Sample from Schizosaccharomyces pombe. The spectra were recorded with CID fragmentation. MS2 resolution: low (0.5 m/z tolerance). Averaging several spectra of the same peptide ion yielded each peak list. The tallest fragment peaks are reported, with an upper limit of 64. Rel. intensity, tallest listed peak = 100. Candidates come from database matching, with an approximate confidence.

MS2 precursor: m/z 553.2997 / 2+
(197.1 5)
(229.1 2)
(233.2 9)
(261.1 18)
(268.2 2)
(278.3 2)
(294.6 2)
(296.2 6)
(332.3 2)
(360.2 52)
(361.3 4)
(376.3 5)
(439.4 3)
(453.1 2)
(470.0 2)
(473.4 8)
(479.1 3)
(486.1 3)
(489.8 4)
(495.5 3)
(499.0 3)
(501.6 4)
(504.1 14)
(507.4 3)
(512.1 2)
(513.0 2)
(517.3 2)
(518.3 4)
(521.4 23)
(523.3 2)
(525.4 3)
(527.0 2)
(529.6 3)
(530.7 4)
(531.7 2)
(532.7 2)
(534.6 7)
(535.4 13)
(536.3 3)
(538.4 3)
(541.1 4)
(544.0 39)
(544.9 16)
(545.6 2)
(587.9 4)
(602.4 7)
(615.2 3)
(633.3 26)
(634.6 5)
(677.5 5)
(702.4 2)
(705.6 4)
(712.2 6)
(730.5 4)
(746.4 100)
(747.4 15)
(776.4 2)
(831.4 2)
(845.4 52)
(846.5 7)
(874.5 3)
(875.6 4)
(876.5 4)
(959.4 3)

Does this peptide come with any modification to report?
Yes, the peptide bears oxidation on M1.

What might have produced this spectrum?
M[+15.9949]LVLEQTQK 99%

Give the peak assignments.
y_3+ 376.3 | y_4+ 504.1 | y_5+ 633.3 | y_6+ 746.4 | y_7+ 845.4 | b_2+ 261.1 | b_3+ 360.2 | b_4+ 473.4 | b_5+ 602.4 | b_6+ 730.5 | b_7+ 831.4 | b_8+ 959.4 | a_2+ 233.2 | a_3+ 332.3 | parent-H2O++ 544.0 | b_3+ isotope 361.3 | y_6+ isotope 747.4 | y_7+ isotope 846.5